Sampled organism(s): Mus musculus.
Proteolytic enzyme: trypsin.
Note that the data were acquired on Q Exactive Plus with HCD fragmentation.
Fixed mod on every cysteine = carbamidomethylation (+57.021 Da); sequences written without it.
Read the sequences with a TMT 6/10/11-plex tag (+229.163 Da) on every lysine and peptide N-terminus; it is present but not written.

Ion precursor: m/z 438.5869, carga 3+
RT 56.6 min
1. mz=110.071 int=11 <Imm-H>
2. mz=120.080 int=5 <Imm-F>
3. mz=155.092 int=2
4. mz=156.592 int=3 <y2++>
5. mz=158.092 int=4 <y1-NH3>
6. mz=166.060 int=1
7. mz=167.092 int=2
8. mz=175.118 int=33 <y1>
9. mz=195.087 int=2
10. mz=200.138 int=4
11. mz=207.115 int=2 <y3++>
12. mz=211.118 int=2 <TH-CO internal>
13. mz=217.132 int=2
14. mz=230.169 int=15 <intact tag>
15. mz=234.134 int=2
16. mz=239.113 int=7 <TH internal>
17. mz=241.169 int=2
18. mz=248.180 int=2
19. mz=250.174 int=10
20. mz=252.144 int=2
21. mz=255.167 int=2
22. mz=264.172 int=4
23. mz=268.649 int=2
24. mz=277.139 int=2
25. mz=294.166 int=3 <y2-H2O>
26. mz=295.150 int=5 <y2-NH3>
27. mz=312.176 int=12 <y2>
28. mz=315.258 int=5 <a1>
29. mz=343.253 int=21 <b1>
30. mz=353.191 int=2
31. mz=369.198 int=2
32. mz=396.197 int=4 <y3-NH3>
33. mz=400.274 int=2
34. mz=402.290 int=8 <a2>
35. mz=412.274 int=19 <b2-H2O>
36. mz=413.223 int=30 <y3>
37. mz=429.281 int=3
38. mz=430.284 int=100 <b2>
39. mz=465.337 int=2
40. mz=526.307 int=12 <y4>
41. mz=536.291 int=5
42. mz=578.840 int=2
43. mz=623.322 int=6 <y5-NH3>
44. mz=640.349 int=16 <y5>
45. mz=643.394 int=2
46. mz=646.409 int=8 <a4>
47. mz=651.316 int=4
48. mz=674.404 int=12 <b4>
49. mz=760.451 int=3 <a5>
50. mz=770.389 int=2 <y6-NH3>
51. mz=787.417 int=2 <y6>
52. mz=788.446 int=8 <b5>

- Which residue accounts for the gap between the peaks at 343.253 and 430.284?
  The residue mass of serine (S) is 87.032, which matches the gap of 87.031.

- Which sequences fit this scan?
  LSPFNITHR, high, 99%

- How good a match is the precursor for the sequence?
  The calculated m/z equals 438.5891; accordingly, the error equals -5.0 ppm.